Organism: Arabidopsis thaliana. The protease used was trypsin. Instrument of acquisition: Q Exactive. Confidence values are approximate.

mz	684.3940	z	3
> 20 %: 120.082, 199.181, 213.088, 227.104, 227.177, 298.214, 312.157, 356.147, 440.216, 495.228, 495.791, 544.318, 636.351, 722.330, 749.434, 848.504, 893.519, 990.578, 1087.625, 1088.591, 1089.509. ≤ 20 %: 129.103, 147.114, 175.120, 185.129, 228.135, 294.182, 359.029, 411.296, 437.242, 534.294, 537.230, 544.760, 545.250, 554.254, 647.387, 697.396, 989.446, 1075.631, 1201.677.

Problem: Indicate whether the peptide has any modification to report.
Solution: No, none to report.

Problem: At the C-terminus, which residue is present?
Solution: Lysine [K].

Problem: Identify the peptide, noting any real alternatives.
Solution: LLALPDVQNPPPLELFFK [99%]

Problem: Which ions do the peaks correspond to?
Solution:
- immonium F, 120.082
- y1-H2O, 129.103
- y1, 147.114
- internal LA, 185.129
- a2, 199.181
- internal PD, 213.088
- b2, 227.177
- internal VQ, 228.135
- y2, 294.182
- b3, 298.214
- internal PDV, 312.157
- b4, 411.296
- internal PPLE, 437.242
- internal PDVQ, 440.216
- y8^2, 495.791
- internal PPPLE, 534.294
- y9^2, 544.318
- internal PPLELF, 697.396
- y7, 893.519
- y8, 990.578
- y9, 1087.625
- y10, 1201.677

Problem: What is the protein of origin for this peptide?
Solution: UDP-glycosyltransferase 71C3 (UGT71C3, Q9LML7), residues 67 to 84; it is shared, with other genes numbering 3.

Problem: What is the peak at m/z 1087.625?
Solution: Assignment for m/z 1087.625: y9, i.e. the last 9 residues (PPPLELFFK), charge 1+.